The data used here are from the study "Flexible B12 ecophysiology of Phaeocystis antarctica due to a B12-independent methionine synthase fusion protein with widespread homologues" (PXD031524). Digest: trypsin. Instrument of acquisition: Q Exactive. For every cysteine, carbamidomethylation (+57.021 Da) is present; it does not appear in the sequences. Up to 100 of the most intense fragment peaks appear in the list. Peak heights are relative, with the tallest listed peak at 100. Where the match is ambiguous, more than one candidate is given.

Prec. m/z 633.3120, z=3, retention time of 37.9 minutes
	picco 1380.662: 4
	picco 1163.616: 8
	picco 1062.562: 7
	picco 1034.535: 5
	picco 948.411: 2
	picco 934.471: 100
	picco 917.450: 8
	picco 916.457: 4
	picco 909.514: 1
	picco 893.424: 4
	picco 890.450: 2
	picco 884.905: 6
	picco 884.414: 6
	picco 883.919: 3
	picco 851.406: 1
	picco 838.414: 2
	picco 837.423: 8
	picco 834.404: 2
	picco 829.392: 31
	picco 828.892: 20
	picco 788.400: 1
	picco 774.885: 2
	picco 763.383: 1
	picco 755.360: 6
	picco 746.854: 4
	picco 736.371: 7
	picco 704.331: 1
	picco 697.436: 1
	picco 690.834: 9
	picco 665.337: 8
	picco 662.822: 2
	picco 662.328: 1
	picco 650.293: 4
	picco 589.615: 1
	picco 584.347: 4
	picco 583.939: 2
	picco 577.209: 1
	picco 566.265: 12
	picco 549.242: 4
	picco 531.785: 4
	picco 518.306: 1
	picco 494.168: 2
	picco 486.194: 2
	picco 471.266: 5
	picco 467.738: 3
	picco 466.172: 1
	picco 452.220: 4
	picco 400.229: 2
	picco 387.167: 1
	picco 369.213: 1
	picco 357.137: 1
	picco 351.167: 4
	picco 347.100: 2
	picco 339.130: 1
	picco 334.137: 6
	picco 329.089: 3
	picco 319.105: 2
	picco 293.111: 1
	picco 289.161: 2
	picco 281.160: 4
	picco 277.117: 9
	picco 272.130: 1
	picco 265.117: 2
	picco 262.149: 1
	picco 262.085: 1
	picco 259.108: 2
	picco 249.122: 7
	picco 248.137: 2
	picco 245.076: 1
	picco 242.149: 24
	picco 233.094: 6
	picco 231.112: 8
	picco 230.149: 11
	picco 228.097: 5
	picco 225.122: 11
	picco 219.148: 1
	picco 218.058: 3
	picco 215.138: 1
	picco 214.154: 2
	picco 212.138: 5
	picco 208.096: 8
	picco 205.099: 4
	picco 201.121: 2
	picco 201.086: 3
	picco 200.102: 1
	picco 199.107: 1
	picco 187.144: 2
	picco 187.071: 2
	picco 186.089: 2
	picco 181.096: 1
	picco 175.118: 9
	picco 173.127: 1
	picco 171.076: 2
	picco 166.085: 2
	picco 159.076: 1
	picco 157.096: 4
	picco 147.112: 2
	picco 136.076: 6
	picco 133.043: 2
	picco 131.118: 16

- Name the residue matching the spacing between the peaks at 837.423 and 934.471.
  Spacing 97.048 -> proline (P), residue mass 97.053.

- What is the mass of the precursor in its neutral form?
  The value is 1896.914 Da, the product of (m/z − 1.00728) and 3.

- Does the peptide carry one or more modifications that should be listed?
  No reportable modification.

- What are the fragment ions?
  175.118 = y1 +R | 289.161 = y2 +N | 452.220 = y3 +Y | 566.265 = y4 +N | 665.337 = y5 +V | 736.371 = y6 +A | 837.423 = y7 +T | 934.471 = y8 +P | 467.738 = y8++ | 1062.562 = y9 +K | 531.785 = y9++ | 1163.616 = y10 +T | 662.328 = y11++ +C | 1380.662 = y12 +G | 690.834 = y12++ | 755.360 = y13++ +E | 828.892 = y14++ +F | 242.149 = b2 +IQ | 272.130 = y2-NH3 | 549.242 = y4-NH3 | 916.457 = y8-H2O | 917.450 = y8-NH3 | 746.854 = y13-NH3++ | 883.919 = y15-H2O++ | 884.414 = y15-NH3++ | 225.122 = b2-NH3 | 214.154 = a2 | 159.076 = internal EG-CO | 181.096 = internal PT-H2O | 187.071 = internal EG | 199.107 = internal PT | 212.138 = internal TK-H2O | 218.058 = internal GC | 230.149 = internal TK | 249.122 = internal FE-CO | 259.108 = internal FE-H2O | 262.085 = internal CT | 277.117 = internal FE | 319.105 = internal GCT | 329.089 = internal EGC-H2O | 334.137 = internal FEG | 347.100 = internal EGC | 369.213 = internal PTAV | 494.168 = internal FEGC | 133.043 = imm. C(cam) | 136.076 = imm. Y | 829.392 = y14++ iso1

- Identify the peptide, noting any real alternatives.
  IQFEGCTKPTAVNYNR 99%

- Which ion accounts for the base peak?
  Identity of m/z 934.471: y8 - the last 8 residues (PTAVNYNR), charge 1+.

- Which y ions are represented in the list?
  y1, y2, y3, y4, y5, y6, y7, y8, y9, y10, y11, y12, y13 and y14.

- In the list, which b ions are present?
  b2.